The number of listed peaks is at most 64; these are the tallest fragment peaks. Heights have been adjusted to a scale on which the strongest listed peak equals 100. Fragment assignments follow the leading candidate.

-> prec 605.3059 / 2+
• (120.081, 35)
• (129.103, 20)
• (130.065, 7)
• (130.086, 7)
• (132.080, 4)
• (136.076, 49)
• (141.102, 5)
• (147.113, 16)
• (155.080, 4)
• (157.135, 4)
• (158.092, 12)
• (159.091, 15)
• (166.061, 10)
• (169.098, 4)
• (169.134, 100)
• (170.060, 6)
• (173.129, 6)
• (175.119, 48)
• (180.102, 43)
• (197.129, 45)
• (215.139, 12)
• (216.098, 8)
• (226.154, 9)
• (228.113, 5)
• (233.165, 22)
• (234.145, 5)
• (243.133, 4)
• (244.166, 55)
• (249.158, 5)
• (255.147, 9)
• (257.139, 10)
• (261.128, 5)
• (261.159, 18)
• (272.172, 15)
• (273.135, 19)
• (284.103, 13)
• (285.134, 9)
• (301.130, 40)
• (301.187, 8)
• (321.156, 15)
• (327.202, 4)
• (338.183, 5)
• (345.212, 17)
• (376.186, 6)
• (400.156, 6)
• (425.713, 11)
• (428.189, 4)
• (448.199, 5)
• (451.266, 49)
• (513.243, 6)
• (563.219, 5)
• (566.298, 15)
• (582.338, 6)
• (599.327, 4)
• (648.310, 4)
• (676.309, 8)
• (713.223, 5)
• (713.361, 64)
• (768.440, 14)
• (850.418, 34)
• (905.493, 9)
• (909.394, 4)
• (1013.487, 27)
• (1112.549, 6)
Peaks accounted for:
a2 169.134
y5 713.361
Imm-Y 136.076
y3 451.266
y1 175.119
b2 197.129
internal-YH 301.130
Imm-F 120.081
y6 850.418
y7 1013.487
internal-YH-CO 273.135
y4 566.298
y2-NH3 321.156
y1-NH3 158.092
y6^2 425.713
internal-HF-CO 257.139
internal-HF 285.134
y8 1112.549
internal-FDL 376.186
internal-HFDL 513.243
internal-YHF 448.199
y2 338.183
Sequence: PVYHFDLYR
Conf.: 99%
Calculated monoisotopic mass: 1208.5978 Da
Matched intensity: 58%
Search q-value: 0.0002

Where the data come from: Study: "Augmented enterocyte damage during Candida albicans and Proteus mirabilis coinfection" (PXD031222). The study's record names Candida albicans and Proteus mirabilis HI4320. Experimental condition: strain: HI4320; medium: KBM cell culture medium; treatment: none (unconditioned medium); time: 5 h. Digestion of the proteins employed trypsin. MS/MS acquired on Q Exactive HF.